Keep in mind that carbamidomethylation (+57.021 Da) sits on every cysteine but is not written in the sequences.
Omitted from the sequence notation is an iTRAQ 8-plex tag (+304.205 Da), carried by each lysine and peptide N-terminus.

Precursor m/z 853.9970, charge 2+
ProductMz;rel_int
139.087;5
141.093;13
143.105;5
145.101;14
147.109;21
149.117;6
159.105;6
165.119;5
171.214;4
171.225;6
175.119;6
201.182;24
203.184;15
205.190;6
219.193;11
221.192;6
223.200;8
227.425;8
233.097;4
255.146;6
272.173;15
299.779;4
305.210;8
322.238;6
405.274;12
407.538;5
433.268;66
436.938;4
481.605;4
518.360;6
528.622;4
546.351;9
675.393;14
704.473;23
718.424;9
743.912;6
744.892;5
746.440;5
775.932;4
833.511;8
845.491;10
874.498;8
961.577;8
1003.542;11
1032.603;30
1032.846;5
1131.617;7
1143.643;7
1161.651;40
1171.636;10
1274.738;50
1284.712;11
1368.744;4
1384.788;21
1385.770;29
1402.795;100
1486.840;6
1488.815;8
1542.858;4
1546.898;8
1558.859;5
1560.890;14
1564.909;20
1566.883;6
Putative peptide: QIEAQEKPR
Confidence: near certain, 99%
Mods: only the fixed ones
Cleavages seen: 8 of 8
Taxon: Capra hircus
Neutral mass: 1705.979 Da
Stretches of unproven order: none
Peak assignments: 433.268 b1, 1274.738 y8, 1161.651 y7, 1032.603 y6, 704.473 y3, 272.173 y2, 675.393 b3, 405.274 a1, 1003.542 b6, 845.491 precursor-NH3++, 546.351 b2, 718.424 b7++, 833.511 y4, 961.577 y5, 874.498 b5, 1143.643 y7-H2O, 518.360 a2, 255.146 y2-NH3, 175.119 y1, 746.440 b4

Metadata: The material is from Capra hircus. The sample was digested using trypsin. The spectra were recorded on Q Exactive HF.